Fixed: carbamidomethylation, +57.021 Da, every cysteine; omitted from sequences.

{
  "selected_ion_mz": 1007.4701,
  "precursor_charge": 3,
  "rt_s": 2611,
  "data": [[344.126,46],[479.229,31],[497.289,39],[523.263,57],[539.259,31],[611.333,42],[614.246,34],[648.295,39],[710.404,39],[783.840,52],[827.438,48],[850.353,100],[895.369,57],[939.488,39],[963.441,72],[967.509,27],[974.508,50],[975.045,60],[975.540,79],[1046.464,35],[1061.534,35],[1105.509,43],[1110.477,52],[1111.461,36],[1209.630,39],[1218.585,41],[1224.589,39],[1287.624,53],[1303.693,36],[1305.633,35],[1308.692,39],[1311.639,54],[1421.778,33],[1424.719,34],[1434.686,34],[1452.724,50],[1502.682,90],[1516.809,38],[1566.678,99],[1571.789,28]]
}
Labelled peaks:
1209.630 y10
523.263 b5
895.369 b8 +PDC
1105.509 b10 +PL
1218.585 b11 +L
1305.633 b12 +S
1287.624 b12-H2O
1434.686 b13-H2O
Candidate peptides:
1) ASVHQPDCPLLSFPM(+15.99)DIM(+15.99)ISDTEKTR (60%)
Probable second peptide in the scan: FVIHNVQELEVLLM(+15.99)ANK, 2+, precursor 1007.05. Ions: y4 479.229, b4 497.289, b5 611.333, y11 1303.693, b11 1308.692, b12 1421.778, y13 1516.809

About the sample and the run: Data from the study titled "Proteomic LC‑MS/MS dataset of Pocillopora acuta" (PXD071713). The analysed material came from Pocillopora acuta. Recorded for this sample: material: whole larvae (pool of 10); time: stage 4 settler. Protein cleavage by trypsin. Fragmentation by HCD; spectra measured on Q Exactive HF.